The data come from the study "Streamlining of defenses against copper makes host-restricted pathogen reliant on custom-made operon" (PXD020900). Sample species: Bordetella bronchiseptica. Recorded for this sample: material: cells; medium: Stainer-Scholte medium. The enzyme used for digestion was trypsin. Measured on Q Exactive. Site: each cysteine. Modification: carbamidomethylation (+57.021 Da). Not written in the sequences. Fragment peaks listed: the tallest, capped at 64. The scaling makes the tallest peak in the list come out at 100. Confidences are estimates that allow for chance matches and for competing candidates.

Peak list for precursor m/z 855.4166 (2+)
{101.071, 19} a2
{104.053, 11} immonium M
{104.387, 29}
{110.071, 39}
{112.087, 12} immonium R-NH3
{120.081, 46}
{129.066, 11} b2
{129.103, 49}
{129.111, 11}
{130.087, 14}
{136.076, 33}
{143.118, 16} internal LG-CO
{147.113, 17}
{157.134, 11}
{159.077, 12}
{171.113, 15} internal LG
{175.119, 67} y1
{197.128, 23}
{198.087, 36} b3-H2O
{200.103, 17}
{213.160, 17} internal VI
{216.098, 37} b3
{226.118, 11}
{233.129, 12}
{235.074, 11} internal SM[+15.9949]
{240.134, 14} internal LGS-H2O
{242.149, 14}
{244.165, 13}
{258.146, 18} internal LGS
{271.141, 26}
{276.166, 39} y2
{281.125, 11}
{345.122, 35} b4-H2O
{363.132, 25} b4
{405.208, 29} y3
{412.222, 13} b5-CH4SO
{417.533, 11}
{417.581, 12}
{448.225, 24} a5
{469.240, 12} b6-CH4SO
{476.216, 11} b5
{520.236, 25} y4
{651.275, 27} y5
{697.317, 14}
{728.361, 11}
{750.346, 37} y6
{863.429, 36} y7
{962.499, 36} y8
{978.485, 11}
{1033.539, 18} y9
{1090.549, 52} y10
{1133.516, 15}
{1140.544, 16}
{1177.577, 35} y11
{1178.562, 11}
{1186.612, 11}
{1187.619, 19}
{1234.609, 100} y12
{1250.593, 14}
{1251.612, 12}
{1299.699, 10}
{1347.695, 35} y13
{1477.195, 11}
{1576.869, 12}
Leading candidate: AGSM[+15.9949]LGSGAVIVMDETR (firm, 99%)
PTMs: oxidation on M4
Molecular formula: C69H120N20O26S2
Share of listed intensity explained: 60%
Backbone bonds with an ion: 15 of 16
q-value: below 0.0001
From protein: NADH-quinone oxidoreductase subunit F (nuoF, A0ABR4RLX1)
Organism: Bordetella bronchiseptica
Observed mass: 1708.819 Da